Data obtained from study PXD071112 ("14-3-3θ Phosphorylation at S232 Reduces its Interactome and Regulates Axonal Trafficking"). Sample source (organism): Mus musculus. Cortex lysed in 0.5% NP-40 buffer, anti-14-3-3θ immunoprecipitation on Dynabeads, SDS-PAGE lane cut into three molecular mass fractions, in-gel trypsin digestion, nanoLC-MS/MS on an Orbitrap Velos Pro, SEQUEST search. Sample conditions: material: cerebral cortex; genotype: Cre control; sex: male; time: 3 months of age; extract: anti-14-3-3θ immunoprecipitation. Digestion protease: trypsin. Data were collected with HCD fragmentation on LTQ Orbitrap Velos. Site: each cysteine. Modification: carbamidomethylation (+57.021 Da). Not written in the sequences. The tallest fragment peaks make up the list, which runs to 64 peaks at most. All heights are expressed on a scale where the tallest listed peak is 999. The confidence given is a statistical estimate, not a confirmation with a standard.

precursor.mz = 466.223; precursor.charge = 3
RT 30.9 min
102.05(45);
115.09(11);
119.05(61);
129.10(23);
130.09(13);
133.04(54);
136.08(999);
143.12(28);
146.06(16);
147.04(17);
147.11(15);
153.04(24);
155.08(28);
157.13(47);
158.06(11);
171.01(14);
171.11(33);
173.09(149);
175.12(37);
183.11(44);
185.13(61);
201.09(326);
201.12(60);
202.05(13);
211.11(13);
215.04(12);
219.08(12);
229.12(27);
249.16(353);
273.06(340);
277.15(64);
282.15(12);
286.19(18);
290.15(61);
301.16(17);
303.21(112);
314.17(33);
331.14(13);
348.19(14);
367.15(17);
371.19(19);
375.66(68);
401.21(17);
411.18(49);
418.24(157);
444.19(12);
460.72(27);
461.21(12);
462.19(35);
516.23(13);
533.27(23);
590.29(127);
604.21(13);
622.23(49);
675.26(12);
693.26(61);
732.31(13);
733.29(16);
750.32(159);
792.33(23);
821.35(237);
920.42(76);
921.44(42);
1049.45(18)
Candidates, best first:
1. YLAEVACGDDRK: high, 99%
Mods: only the fixed ones
Species: Mus musculus
Measured neutral mass: 1395.647 Da
Ion assignments:
102.05,Imm-E
129.10,y1-H2O
130.09,y1-NH3
133.04,Imm-C(cam)
136.08,Imm-Y
143.12,VA-CO internal
147.11,y1
157.13,LA-CO internal
171.11,VA internal
173.09,AE-CO internal
185.13,LA internal
201.09,AE internal
201.12,EV-CO internal
211.11,EV-H2O internal
229.12,EV internal
249.16,a2
277.15,b2
286.19,y2-NH3
303.21,y2
314.17,LAE internal
331.14,VAC internal
348.19,b3
367.15,y6-NH3 2+
371.19,AEVA internal
375.66,y6 2+
401.21,y3-NH3
411.18,y7 2+
418.24,y3
460.72,y8 2+
516.23,y4-NH3
533.27,y4
590.29,y5
732.31,y6-H2O
733.29,y6-NH3
750.32,y6
821.35,y7
920.42,y8